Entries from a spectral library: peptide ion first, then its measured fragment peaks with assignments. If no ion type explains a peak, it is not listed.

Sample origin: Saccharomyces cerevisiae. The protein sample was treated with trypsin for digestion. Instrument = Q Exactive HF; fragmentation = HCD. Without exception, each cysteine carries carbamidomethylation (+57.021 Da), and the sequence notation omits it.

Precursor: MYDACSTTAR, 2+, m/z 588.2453
> 104.053[457] <imm. M>
> 133.043[48] <imm. C(cam)>
> 136.076[797] <imm. Y>
> 158.093[23] <y1-NH3>
> 159.077[32] <internal-DA-CO>
> 175.119[128] <y1>
> 187.071[24] <internal-DA>
> 246.156[30] <y2>
> 251.103[37] <internal-YD-CO>
> 267.116[1000] <a2>
> 279.097[97] <internal-YD>
> 295.111[112] <b2>
> 347.103[34] <internal-DAC>
> 347.202[42] <y3>
> 348.160[23] <y6²⁺>
> 350.135[47] <internal-YDA>
> 410.137[204] <b3>
> 448.251[77] <y4>
> 535.284[253] <y5>
> 695.314[376] <y6>
> 766.351[500] <y7>
> 863.366[51] <y8-H2O>
> 864.355[33] <y8-NH3>
> 881.378[990] <y8>
> 1026.429[23] <y9-H2O>
> 1044.442[283] <y9>
Confidence: confident, 99%

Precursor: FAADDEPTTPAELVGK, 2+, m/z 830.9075
> 120.081[723] <imm. F>
> 129.102[451] <y1-H2O>
> 130.086[129] <y1-NH3>
> 147.113[338] <y1>
> 191.118[539] <a2>
> 204.134[388] <y2>
> 219.113[923] <b2>
> 270.145[264] <internal-TPA>
> 290.150[174] <b3>
> 298.141[159] <internal-PAE>
> 303.203[176] <y3>
> 360.105[117] <internal-DDE>
> 405.175[176] <b4>
> 411.226[266] <internal-PAEL>
> 416.287[159] <y4>
> 431.142[128] <internal-ADDE>
> 506.788[135] <y10²⁺>
> 510.293[260] <internal-PAELV>
> 713.420[692] <y7>
> 1012.568[1000] <y10>
Confidence: confident, 99%

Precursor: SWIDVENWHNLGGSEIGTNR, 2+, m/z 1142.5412
> 110.072[108] <imm. H>
> 159.092[103] <imm. W>
> 175.119[175] <y1>
> 246.124[157] <a2>
> 274.119[556] <b2>
> 387.204[83] <b3>
> 447.231[332] <y4>
> 502.227[251] <b4>
> 560.317[231] <y5>
> 601.299[115] <b5>
> 627.814[106] <y12²⁺>
> 689.361[86] <y6>
> 730.339[111] <b6>
> 776.389[109] <y7>
> 777.870[133] <y14²⁺>
> 833.410[278] <y8>
> 842.390[138] <y15²⁺>
> 844.392[84] <b7>
> 890.434[810] <y9>
> 891.931[341] <y16²⁺>
> 949.448[238] <y17²⁺>
> 997.474[101] <y18-NH3²⁺>
> 1003.520[453] <y10>
> 1005.986[233] <y18²⁺>
> 1013.444[87] <b8-NH3>
> 1030.467[144] <b8>
> 1100.527[106] <y11-NH3>
> 1117.562[899] <y11>
> 1133.552[318] <prec-H2O²⁺>
> 1134.031[677] <prec-NH3²⁺>
> 1167.523[215] <b9>
> 1237.597[97] <y12-NH3>
> 1254.621[1000] <y12>
> 1281.564[185] <b10>
> 1394.658[205] <b11>
> 1440.702[367] <y13>
> 1451.689[77] <b12>
> 1554.745[380] <y14>
> 1683.782[344] <y15>
> 1782.859[76] <y16>
> 1897.899[153] <y17>
Confidence: confident, 99%